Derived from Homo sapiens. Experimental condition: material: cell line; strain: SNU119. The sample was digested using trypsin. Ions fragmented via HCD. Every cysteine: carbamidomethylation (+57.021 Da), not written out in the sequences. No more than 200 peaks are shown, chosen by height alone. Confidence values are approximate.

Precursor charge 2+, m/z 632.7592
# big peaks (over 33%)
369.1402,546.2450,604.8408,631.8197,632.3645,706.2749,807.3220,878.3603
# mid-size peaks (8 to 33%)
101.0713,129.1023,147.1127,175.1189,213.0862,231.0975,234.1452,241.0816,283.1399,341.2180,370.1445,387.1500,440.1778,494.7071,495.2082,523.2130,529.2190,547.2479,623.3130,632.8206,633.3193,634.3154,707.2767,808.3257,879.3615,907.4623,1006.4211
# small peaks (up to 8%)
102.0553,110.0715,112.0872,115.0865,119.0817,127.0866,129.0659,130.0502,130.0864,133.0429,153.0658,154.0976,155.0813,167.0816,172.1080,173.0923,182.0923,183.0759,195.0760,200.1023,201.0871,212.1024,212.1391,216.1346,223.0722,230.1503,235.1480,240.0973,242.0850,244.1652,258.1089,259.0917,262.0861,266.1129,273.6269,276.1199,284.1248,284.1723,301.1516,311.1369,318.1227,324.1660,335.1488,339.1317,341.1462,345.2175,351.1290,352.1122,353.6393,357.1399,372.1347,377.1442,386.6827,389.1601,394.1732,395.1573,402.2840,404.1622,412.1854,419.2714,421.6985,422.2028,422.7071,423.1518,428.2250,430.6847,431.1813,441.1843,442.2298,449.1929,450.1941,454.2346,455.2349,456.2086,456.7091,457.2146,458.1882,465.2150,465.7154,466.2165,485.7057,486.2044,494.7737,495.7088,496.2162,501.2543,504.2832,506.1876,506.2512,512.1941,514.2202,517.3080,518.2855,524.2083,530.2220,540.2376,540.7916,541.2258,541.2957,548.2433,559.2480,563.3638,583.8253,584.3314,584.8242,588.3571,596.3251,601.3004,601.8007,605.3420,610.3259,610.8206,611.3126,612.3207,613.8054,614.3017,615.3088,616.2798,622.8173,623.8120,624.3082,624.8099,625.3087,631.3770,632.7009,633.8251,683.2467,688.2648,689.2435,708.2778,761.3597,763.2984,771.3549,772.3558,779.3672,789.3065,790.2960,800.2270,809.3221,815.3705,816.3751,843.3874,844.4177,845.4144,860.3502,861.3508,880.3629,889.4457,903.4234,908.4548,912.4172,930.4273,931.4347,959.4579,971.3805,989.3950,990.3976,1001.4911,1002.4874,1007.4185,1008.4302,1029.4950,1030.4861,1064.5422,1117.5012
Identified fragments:
y1 +R	175.1189
y2 +C	335.1488
y3 +N	449.1929
y4 +P	546.2450
y5 +C	706.2749
y5++	353.6393
y6 +T	807.3220
y6++	404.1622
y7 +A	878.3603
y8 +Q	1006.4211
b2 +EE	259.0917
b3 +Q	387.1500
b4 +A	458.1882
y2-NH3	318.1227
y3-H2O	431.1813
y4-NH3	529.2190
y5-NH3	689.2435
y6-H2O	789.3065
y6-NH3	790.2960
y6-H2O++	395.1573
y7-H2O	860.3502
y8-NH3	989.3950
y8-H2O++	494.7071
b2-H2O	241.0816
b3-H2O	369.1402
b4-H2O	440.1778
b5-H2O	541.2258
a1	102.0553
a2	231.0975
int. AT-H2O	155.0813
int. QA-CO	172.1080
int. AT	173.0923
int. QA	200.1023
int. PN	212.1024
int. EQ-H2O	240.0973
int. EQ	258.1089
int. TC	262.0861
int. QAT-H2O	283.1399
int. QAT	301.1516
int. CPN	372.1347
imm. Q	101.0713
imm. R-NH3	112.0872
imm. C(cam)	133.0429
b2-H2O iso1	242.0850
b3-H2O iso1	370.1445
b4-H2O iso1	441.1843
y3 iso1	450.1941
y8-H2O++ iso1	495.2082
y8-H2O++ iso2	495.7088
y4-NH3 iso1	530.2220
y4 iso1	547.2479
y5 iso1	707.2767
y5 iso2	708.2778
y6 iso1	808.3257
y6 iso2	809.3221
y7-H2O iso1	861.3508
y7 iso1	879.3615
y7 iso2	880.3629
y8-NH3 iso1	990.3976
y8 iso1	1007.4185
y8 iso2	1008.4302
Top hit: EEQATCPNCR [99%]
Modifications: only the fixed ones; Formula: C47H77N17O20S2; Monoisotopic mass: 1263.4972 Da; From protein: Zinc finger TRAF-type-containing protein 1 (ZFTRAF1, P0DTL6); Protein's organism: Homo sapiens; Order not fixed by the main ion series: none